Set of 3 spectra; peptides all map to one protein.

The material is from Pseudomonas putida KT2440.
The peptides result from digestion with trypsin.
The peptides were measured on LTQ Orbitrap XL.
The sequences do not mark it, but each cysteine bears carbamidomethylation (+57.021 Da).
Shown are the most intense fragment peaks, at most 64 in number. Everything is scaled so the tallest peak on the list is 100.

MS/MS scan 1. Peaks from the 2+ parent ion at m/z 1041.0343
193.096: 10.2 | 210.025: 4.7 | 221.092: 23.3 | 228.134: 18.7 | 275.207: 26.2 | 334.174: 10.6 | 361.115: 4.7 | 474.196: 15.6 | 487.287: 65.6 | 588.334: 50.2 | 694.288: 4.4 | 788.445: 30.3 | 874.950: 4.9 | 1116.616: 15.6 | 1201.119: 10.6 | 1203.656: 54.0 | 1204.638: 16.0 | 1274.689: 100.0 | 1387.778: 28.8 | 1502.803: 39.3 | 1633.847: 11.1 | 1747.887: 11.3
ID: GYINMDIASTQVSITPDKK, confident, 99%
Labelled peaks: 193.096 [a(2)], 221.092 [b(2)], 228.134 [internal-IN], 275.207 [y(2)], 334.174 [b(3)], 361.115 [internal-NMD], 487.287 [y(4)], 588.334 [y(5)], 694.288 [b(6)], 788.445 [y(7)], 1116.616 [y(10)], 1203.656 [y(11)], 1274.689 [y(12)], 1387.778 [y(13)], 1502.803 [y(14)], 1633.847 [y(15)], 1747.887 [y(16)]

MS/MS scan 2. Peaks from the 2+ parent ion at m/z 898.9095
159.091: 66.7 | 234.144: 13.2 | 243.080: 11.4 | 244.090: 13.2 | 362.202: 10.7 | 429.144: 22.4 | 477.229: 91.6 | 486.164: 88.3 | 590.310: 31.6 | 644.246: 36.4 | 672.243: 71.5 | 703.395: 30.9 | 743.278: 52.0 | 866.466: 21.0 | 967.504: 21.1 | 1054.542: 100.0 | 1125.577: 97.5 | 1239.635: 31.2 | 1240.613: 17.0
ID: (pyro)-QMEGGWASTYLIDQSK, confident, 99%
Labelled peaks: 159.091 [imm(W)], 234.144 [y(2)], 243.080 [b(2)], 244.090 [internal-DQ], 362.202 [y(3)], 429.144 [b(4)], 477.229 [y(4)], 486.164 [b(5)], 590.310 [y(5)], 644.246 [a(6)], 672.243 [b(6)], 703.395 [y(6)], 743.278 [b(7)], 866.466 [y(7)], 967.504 [y(8)], 1054.542 [y(9)], 1125.577 [y(10)]

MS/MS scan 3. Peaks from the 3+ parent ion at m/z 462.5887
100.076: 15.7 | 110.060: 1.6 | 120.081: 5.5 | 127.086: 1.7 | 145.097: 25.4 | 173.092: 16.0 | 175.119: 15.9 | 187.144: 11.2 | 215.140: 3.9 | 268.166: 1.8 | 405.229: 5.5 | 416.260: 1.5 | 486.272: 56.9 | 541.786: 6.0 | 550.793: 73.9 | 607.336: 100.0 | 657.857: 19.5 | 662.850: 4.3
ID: ATLEGVRNELQR, confident, 99%
Labelled peaks: 145.097 [a(2)], 173.092 [b(2)], 175.119 [y(1)], 187.144 [internal-TL-CO], 215.140 [internal-TL], 268.166 [b(3)-H2O], 405.229 [y(10)+++], 416.260 [y(3)], 486.272 [y(8)++], 541.786 [y(9)-H2O++], 550.793 [y(9)++], 607.336 [y(10)++], 657.857 [y(11)++]

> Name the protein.
Outer membrane protein assembly factor BamA (bamA, Q88HI4).

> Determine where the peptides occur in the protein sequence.
ATLEGVRNELQR (127-138), GYINMDIASTQVSITPDKK (233-251), QMEGGWASTYLIDQSK (370-385).

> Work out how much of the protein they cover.
Sequence coverage: 47/787 residues, 6%.